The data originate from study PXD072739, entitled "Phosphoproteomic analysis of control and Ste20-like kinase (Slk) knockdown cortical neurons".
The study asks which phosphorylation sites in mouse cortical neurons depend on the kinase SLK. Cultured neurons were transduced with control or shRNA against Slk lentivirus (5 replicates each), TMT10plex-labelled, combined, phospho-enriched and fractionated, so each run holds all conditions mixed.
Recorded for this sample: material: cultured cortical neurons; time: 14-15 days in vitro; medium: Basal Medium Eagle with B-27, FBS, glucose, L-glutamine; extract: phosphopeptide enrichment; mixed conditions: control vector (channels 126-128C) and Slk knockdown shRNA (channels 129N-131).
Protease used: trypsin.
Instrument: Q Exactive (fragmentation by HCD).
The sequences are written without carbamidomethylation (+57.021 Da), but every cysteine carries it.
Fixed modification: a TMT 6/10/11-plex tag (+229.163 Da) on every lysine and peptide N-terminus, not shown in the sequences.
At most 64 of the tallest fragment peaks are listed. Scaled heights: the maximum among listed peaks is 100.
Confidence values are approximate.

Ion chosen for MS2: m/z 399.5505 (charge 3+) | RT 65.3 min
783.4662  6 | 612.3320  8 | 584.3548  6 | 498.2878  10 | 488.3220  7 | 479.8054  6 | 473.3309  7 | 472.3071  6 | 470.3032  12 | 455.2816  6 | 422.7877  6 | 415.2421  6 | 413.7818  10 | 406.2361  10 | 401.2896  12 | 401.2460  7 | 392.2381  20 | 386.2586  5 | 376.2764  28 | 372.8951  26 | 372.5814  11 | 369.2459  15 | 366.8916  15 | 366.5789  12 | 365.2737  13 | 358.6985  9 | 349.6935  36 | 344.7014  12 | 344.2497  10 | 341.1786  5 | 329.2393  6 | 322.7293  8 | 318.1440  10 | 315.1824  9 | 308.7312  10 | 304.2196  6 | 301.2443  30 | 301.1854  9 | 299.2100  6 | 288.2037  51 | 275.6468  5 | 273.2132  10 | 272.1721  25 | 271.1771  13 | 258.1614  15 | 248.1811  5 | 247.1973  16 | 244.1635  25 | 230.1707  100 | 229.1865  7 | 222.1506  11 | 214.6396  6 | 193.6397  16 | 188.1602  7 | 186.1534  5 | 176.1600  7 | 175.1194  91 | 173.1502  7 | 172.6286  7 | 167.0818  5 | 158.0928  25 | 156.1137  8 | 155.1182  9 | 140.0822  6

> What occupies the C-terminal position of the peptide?
It is arginine (R).

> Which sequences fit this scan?
#1 RENS[Phospho]LLR (0.99)

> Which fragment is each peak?
175.1194  y1
288.2037  y2
401.2896  y3
193.6397  b1++
258.1614  b2++
315.1824  b3++
158.0928  y1-NH3
271.1771  y2-NH3
584.3548  y5-H3PO4
498.2878  b2-NH3
612.3320  b3-NH3
349.6935  b4-H3PO4++
406.2361  b5-H3PO4++
366.8916  precursor-H3PO4+++
230.1707  intact tag

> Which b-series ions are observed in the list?
b1, b2 and b3.

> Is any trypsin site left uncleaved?
1 missed: after R1.

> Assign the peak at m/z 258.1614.
The peak at m/z 258.1614 comes from b2++, that is, the first 2 residues (RE), charge 2+.

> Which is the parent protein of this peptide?
Connector enhancer of kinase suppressor of ras 2 (Cnksr2, Q80YA9), residues 464 to 470.